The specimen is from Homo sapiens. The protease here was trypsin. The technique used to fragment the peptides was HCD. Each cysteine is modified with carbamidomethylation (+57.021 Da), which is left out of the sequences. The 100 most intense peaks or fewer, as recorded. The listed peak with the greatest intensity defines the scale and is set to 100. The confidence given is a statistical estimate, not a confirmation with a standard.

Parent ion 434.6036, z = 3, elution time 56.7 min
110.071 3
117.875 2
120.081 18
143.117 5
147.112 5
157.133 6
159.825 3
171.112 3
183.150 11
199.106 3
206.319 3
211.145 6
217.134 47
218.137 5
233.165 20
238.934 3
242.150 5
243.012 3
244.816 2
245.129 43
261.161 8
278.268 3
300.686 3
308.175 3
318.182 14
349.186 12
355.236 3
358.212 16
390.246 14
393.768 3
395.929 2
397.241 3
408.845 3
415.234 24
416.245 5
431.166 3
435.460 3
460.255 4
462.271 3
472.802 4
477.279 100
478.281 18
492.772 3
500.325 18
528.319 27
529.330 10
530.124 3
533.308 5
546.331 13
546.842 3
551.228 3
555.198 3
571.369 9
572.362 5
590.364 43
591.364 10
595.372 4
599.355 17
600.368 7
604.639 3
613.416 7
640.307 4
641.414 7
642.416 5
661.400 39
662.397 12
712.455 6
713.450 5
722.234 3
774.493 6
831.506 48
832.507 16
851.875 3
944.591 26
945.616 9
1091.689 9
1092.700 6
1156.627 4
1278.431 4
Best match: LPFLGLALSSRK
Confidence: 0.99
Precursor mass error: +1.7 ppm
Bond coverage: 9 of 11
Source protein: General transcription and DNA repair factor IIH helicase subunit XPD (ERCC2, P18074)
Location: 102-113
Precursor neutral mass: 1300.789 Da
Ion assignments: 120.081 imm(F) | 143.117 int. LG-CO | 147.112 y1 | 171.112 int. LG | 183.150 a2 | 211.145 b2 | 217.134 int. PF-CO | 218.137 int. PF-CO iso1 | 233.165 int. FL-CO | 242.150 int. GLA | 245.129 int. PF | 261.161 int. FL | 318.182 int. FLG | 355.236 int. LGLA | 358.212 b3 | 390.246 y3 | 415.234 int. PFLG | 460.255 y4-NH3 | 472.802 y9^2 | 477.279 y4 | 478.281 y4 iso1 | 500.325 a5 | 528.319 b5 | 546.331 y10^2 | 590.364 y5 | 591.364 y5 iso1 | 599.355 int. PFLGLA | 661.400 y6 | 831.506 y8 | 832.507 y8 iso1 | 944.591 y9